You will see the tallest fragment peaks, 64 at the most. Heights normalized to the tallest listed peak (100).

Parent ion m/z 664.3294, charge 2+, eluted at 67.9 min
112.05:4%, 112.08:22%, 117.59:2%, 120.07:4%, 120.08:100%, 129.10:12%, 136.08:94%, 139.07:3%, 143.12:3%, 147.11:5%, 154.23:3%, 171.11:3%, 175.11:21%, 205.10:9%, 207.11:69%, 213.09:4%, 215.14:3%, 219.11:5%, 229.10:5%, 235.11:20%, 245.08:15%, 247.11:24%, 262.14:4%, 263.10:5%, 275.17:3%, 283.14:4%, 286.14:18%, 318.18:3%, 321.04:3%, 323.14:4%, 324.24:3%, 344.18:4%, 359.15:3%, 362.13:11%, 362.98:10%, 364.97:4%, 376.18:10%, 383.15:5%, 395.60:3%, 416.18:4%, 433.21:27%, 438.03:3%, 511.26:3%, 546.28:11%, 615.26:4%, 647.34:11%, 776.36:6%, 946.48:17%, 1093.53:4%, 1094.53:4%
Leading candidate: AYFGLETLGNDK [confident]
Mods: none | Formula: C60H90N14O20 | Mass error: -1.0 ppm | Bonds covered: 9 of 11 | Species: Trypanosoma brucei
Ions assigned: 120.08 (F immonium) | 129.10 (y(1)-H2O) | 136.08 (Y immonium) | 143.12 (int GL-CO) | 147.11 (y(1)) | 171.11 (int GL) | 205.10 (int FG) | 207.11 (a(2)) | 235.11 (b(2)) | 262.14 (y(2)) | 344.18 (int LET) | 359.15 (y(3)-NH3) | 376.18 (y(3)) | 416.18 (y(4)-NH3) | 433.21 (y(4)) | 546.28 (y(5)) | 647.34 (y(6)) | 776.36 (y(7)) | 946.48 (y(9)) | 1093.53 (y(10)) | 1094.53 (y(10)+i)

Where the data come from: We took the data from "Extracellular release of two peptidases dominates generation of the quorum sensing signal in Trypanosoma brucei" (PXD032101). Organism(s): Trypanosoma brucei. Sample details: material: culture supernatant (released proteins); medium: Creek's Minimal Medium without serum; time: stumpy form; extract: acetone-precipitated protein, in-gel trypsin digest. Proteolysis was carried out with trypsin. MS instrument: Q Exactive.